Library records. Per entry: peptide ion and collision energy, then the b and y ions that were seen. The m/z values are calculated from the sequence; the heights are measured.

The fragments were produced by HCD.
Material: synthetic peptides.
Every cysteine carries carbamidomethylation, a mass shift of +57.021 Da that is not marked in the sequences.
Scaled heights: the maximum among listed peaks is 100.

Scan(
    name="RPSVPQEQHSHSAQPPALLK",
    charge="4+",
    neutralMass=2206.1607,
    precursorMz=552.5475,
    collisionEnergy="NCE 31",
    productMz=np.array([147.1128, 254.1611, 260.1969, 269.1608, 271.1891, 319.7154, 333.1901, 341.1932, 373.2809, 397.7114, 428.5462, 440.2616, 444.3181, 457.5569, 461.7407, 481.2359, 523.9221, 530.2701, 531.3087, 541.3708, 556.2730, 573.7861, 574.8248, 588.6239, 589.9761, 612.3030, 638.4236, 642.3156, 643.3542, 665.3729, 685.8316, 721.3502, 766.4822, 771.9048, 785.3795, 794.4155, 835.9341, 837.5193, 884.4604, 917.9508, 922.4741, 924.5513, 974.4929, 1059.5330, 1146.5651, 1148.6422]),
    rel_int=np.array([19, 3, 9, 5, 2, 38, 2, 7, 3, 2, 10, 44, 3, 24, 1, 19, 65, 3, 1, 28, 6, 2, 2, 1, 11, 7, 100, 12, 8, 9, 10, 31, 5, 9, 32, 6, 2, 2, 2, 3, 3, 1, 2, 1, 1, 1]),
    label=["y1", "b2", "y2", "b5^2+", "y5^2+", "y6^2+", "b6^2+", "b3", "y3", "b7^2+", "b11^3+", "b4", "y4", "b12^3+", "b8^2+", "b13^3+", "b14^3+", "b9^2+", "y10^2+", "y5", "b15^3+", "b10^2+", "y11^2+", "b16^3+", "y16^3+", "b17^3+", "y6", "b11^2+", "y12^2+", "b6", "b12^2+", "b13^2+", "y7", "y14^2+", "b14^2+", "b7", "y15^2+", "y8", "y16^2+", "b17^2+", "b8", "y9", "b18^2+", "b9", "b10", "y11"]
)

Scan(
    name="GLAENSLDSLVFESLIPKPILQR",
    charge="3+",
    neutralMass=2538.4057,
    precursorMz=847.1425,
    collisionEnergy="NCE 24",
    productMz=np.array([171.1128, 175.1190, 242.1499, 371.1925, 416.2616, 426.2767, 482.8188, 485.2354, 572.2675, 582.8768, 626.3984, 647.3981, 685.3515, 720.9323, 770.4665, 800.3785, 827.0085, 851.5461, 870.5245, 887.4105, 928.0380, 964.6302, 984.5801, 1000.4946, 1028.0961, 1085.1176, 1099.5630, 1149.6388, 1164.7463, 1185.1573, 1293.7889, 1440.8573]),
    rel_int=np.array([42, 2, 44, 26, 1, 9, 6, 10, 12, 5, 6, 4, 5, 19, 24, 5, 16, 35, 33, 1, 100, 7, 59, 1, 64, 71, 2, 33, 3, 22, 1, 3]),
    label=["b2", "y1", "b3", "b4", "y3", "y7^2+", "y8^2+", "b5", "b6", "y10^2+", "y5", "y11^2+", "b7", "y12^2+", "y13^2+", "b8", "y14^2+", "y7", "y15^2+", "b9", "y16^2+", "y8", "y17^2+", "b10", "y18^2+", "y19^2+", "b11", "y20^2+", "y10", "y21^2+", "y11", "y12"]
)

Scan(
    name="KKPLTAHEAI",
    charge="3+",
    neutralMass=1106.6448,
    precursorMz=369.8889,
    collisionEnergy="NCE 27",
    productMz=np.array([129.1022, 132.1019, 203.1390, 257.1972, 388.7425, 469.2405, 488.7823, 540.2776, 641.3253]),
    rel_int=np.array([98, 100, 29, 25, 61, 16, 78, 18, 18]),
    label=["b2^2+", "y1", "y2", "b2", "b7^2+", "y4", "b9^2+", "y5", "y6"]
)

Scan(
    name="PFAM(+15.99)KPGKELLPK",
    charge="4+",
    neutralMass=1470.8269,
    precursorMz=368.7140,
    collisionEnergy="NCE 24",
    productMz=np.array([122.5864, 147.1128, 244.1656, 245.1284, 294.5200, 296.1516, 316.1656, 334.8408, 344.6780, 357.2496, 372.5354, 392.7500, 409.9092, 437.2362, 441.2764, 458.9320, 463.2010, 470.3337, 501.7575, 505.3239, 558.2995, 578.8416, 591.2960, 599.3763, 614.3601, 614.8416, 784.4927, 881.5455]),
    rel_int=np.array([4, 24, 100, 15, 23, 6, 19, 11, 3, 19, 10, 5, 20, 6, 67, 48, 13, 6, 10, 7, 26, 10, 6, 4, 16, 18, 5, 5]),
    label=["y2^2+", "y1", "y2", "b2", "y8^3+", "b5^2+", "b3", "b9^3+", "b6^2+", "y3", "b10^3+", "y7^2+", "y11^3+", "b8^2+", "y8^2+", "y12^3+", "b4", "y4", "b9^2+", "y9^2+", "b10^2+", "y10^2+", "b5", "y5", "y11^2+", "b11^2+", "y7", "y8"]
)

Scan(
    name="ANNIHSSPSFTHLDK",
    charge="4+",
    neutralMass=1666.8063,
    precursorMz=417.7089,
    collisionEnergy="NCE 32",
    productMz=np.array([147.1128, 186.0873, 256.6450, 262.1397, 307.1689, 315.4994, 375.2238, 380.7030, 413.2143, 419.2070, 472.7455, 512.2827, 516.2615, 559.7775, 613.3304, 628.3069, 760.3988, 847.4308, 944.4836, 1031.5156, 1118.5476]),
    rel_int=np.array([71, 42, 27, 53, 27, 13, 72, 12, 15, 10, 100, 81, 16, 10, 95, 27, 61, 79, 41, 13, 20]),
    label=["y1", "b2", "y4^2+", "y2", "y5^2+", "y8^3+", "y3", "y6^2+", "b4", "y11^3+", "y8^2+", "y4", "y9^2+", "y10^2+", "y5", "y11^2+", "y6", "y7", "y8", "y9", "y10"]
)

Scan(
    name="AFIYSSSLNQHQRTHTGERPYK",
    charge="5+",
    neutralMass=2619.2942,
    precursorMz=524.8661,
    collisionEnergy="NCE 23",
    productMz=np.array([147.1128, 219.1128, 332.1969, 458.2408, 495.2602, 503.9272, 546.6133, 584.6277, 622.3223, 622.8284, 651.3330, 669.3243, 680.3437, 686.8577, 709.3544, 755.3871, 763.7088, 876.4379, 1020.0119]),
    rel_int=np.array([1, 32, 9, 1, 1, 1, 1, 8, 6, 1, 14, 1, 38, 1, 100, 1, 32, 1, 1]),
    label=["y1", "b2", "b3", "y11^3+", "b4", "y12^3+", "y13^3+", "y14^3+", "y15^3+", "y10^2+", "y16^3+", "b6", "y17^3+", "y11^2+", "y18^3+", "y12^2+", "y19^3+", "y14^2+", "y17^2+"]
)

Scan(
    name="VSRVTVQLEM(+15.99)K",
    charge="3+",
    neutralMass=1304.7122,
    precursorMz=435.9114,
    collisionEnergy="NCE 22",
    productMz=np.array([147.1128, 187.1077, 221.6423, 268.6411, 272.1661, 294.1482, 321.7003, 332.6703, 343.2088, 382.2046, 385.7296, 423.1908, 432.7284, 442.2716, 442.2773, 506.7929, 536.2748, 543.3250, 560.3132, 603.8292, 642.3933, 664.3334, 763.4019, 770.4519, 864.4495, 883.5359]),
    rel_int=np.array([5, 3, 1, 10, 18, 16, 17, 23, 4, 7, 37, 26, 1, 12, 12, 1, 100, 79, 11, 85, 63, 59, 5, 17, 1, 1]),
    label=["y1", "b2", "b4^2+", "y4^2+", "b5^2+", "y2", "b6^2+", "y5^2+", "b3", "y6^2+", "b7^2+", "y3", "y7^2+", "b8^2+", "b4", "b9^2+", "y4", "b5", "y9^2+", "y10^2+", "b6", "y5", "y6", "b7", "y7", "b8"]
)

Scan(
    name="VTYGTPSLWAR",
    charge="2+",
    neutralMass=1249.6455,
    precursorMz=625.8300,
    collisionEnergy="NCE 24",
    productMz=np.array([175.1190, 201.1234, 246.1561, 364.1867, 365.2057, 415.7296, 421.2082, 432.2354, 522.2559, 525.7720, 545.3195, 576.2958, 619.3086, 632.3515, 729.4042, 830.4519, 887.4734, 1005.5040, 1050.5367, 1151.5844]),
    rel_int=np.array([3, 36, 5, 1, 6, 3, 6, 5, 11, 24, 1, 11, 1, 3, 100, 13, 44, 1, 53, 5]),
    label=["y1", "b2", "y2", "b3", "y6^2+", "y7^2+", "b4", "y3", "b5", "y9^2+", "y4", "y10^2+", "b6", "y5", "y6", "y7", "y8", "b9", "y9", "y10"]
)

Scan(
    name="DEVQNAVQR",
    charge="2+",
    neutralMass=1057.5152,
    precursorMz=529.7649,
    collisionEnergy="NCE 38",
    productMz=np.array([175.1190, 245.0768, 303.1775, 344.1452, 358.1959, 402.2459, 407.7301, 472.2038, 473.2831, 586.2467, 587.3260, 657.2839, 715.3846, 814.4530]),
    rel_int=np.array([26, 100, 24, 8, 1, 25, 1, 1, 34, 1, 78, 1, 59, 25]),
    label=["y1", "b2", "y2", "b3", "y6^2+", "y3", "y7^2+", "b4", "y4", "b5", "y5", "b6", "y6", "y7"]
)

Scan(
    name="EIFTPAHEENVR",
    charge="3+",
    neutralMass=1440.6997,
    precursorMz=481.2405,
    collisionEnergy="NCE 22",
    productMz=np.array([175.1190, 243.1339, 388.2303, 392.1908, 427.7094, 476.2358, 517.2729, 526.7596, 600.2938, 646.3155, 656.8359, 783.3744, 854.4115, 951.4643]),
    rel_int=np.array([1, 4, 1, 5, 3, 100, 1, 34, 41, 2, 1, 1, 1, 2]),
    label=["y1", "b2", "y3", "y6^2+", "y7^2+", "y8^2+", "y4", "y9^2+", "y10^2+", "y5", "y11^2+", "y6", "y7", "y8"]
)

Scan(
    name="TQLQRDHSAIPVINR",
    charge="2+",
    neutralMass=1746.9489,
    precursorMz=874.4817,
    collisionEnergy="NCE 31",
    productMz=np.array([175.1190, 230.1135, 289.1619, 402.2459, 471.2562, 483.7412, 519.2598, 575.8018, 598.3671, 624.3282, 627.3573, 639.3573, 673.8624, 703.3866, 711.4512, 730.4044, 742.3842, 759.9286, 782.4883, 823.9579, 869.5203, 966.4752, 1006.5792, 1037.5123, 1121.6062, 1150.5963, 1573.8445]),
    rel_int=np.array([59, 21, 10, 9, 5, 4, 18, 23, 66, 9, 17, 10, 18, 6, 13, 5, 98, 7, 5, 5, 24, 7, 100, 8, 23, 56, 19]),
    label=["y1", "b2", "y2", "y3", "b4", "b8^2+", "b9^2+", "b10^2+", "y5", "b11^2+", "b5", "y11^2+", "b12^2+", "y12^2+", "y6", "b13^2+", "b6", "y13^2+", "y7", "y14^2+", "y8", "b8", "y9", "b9", "y10", "b10", "b14"]
)